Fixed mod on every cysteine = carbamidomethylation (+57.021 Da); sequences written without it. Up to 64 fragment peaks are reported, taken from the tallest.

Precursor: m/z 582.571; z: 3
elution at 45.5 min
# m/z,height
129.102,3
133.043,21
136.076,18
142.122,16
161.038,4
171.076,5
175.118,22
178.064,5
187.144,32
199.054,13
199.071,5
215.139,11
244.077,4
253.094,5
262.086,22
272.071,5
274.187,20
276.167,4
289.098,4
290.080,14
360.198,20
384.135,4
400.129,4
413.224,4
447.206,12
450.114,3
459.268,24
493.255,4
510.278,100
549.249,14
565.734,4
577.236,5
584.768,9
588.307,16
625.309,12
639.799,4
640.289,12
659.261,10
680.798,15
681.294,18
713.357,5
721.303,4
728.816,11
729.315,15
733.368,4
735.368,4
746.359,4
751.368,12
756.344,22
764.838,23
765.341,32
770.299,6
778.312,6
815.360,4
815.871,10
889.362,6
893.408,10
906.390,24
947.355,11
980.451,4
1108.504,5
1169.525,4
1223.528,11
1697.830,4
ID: CECQAGFHMDPHTR
ID confidence: 0.99
Modified residues: only the fixed ones | Formula: C70H104N24O23S3 | Calculated monoisotopic mass: 1744.6868 Da | Explained intensity: 42% | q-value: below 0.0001 | Protein match: Low-density lipoprotein receptor (Ldlr, P35951) | Residues: 378-391 | Order taken from the database: C1-E2, G6-F7
Peak assignments: [(133.043, "a1"), (175.118, "y1"), (262.086, "a2"), (272.071, "b2-H2O"), (276.167, "y2"), (290.080, "b2"), (384.135, "int HMD"), (413.224, "y3"), (447.206, "y7++"), (450.114, "b3"), (493.255, "y4-NH3"), (510.278, "y4"), (549.249, "y9++"), (584.768, "y10++"), (625.309, "y5"), (639.799, "y11-H2O++"), (640.289, "y11-NH3++"), (728.816, "y12++"), (729.315, "y12++ 13C"), (756.344, "y6"), (893.408, "y7")]
Probable second peptide in the scan: ITPAHDQNDYEVGQR (3+, m/z 581.61): b2 215.139, y3 360.198, y4 459.268, y5 588.307, y9 1108.504, y10 1223.528

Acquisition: The biological source of the sample is Mus musculus. Experimental condition: strain: LLCsr; tumor type: lung cancer; extract: membrane-enriched fraction. The enzyme used for digestion was trypsin. Instrument used: Q Exactive. Fragmentation used: HCD.